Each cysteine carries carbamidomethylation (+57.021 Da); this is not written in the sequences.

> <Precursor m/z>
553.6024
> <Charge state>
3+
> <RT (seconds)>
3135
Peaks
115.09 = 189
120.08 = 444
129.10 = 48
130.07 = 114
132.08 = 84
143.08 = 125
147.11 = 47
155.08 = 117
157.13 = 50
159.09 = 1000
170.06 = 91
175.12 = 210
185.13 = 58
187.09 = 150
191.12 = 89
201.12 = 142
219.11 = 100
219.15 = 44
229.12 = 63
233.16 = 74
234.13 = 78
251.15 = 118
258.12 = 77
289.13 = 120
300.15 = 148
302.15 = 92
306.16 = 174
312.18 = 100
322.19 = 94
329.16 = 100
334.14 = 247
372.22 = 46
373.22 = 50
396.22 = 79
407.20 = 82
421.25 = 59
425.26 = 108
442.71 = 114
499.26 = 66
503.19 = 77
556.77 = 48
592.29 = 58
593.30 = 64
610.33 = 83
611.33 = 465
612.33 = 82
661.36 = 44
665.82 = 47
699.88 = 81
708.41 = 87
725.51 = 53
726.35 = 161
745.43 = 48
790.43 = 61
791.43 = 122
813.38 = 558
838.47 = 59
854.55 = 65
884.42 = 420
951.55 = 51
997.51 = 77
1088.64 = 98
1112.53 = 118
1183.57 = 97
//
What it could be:
1. AAWFADLASDGELHR (99%)
PTMs: none | Formula: C74H107N21O23 | Species: Frankia alni | Precursor neutral mass: 1657.785 Da
Assignments: a(2) = 115.09; Imm-F = 120.08; b(2) = 143.08; internal-LA-CO = 157.13; Imm-W = 159.09; y(1) = 175.12; internal-LA = 185.13; internal-FA-CO = 191.12; internal-DL-CO = 201.12; internal-FA = 219.11; internal-DL = 229.12; internal-LH = 251.15; internal-AW = 258.12; internal-ADL = 300.15; y(2) = 312.18; b(3) = 329.16; internal-FAD = 334.14; y(7)++ = 407.20; y(3) = 425.26; y(8)++ = 442.71; y(9)++ = 499.26; y(10)++ = 556.77; y(11)++ = 592.29; y(12)++ = 665.82; y(6) = 726.35; y(7) = 813.38; y(8) = 884.42; y(9) = 997.51; y(10) = 1112.53; y(11) = 1183.57

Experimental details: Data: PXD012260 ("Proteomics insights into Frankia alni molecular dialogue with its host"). The sample was taken from Frankia alni ACN14a. Sample details: strain: ACN14a. The proteins underwent trypsin digestion. Run on Q Exactive.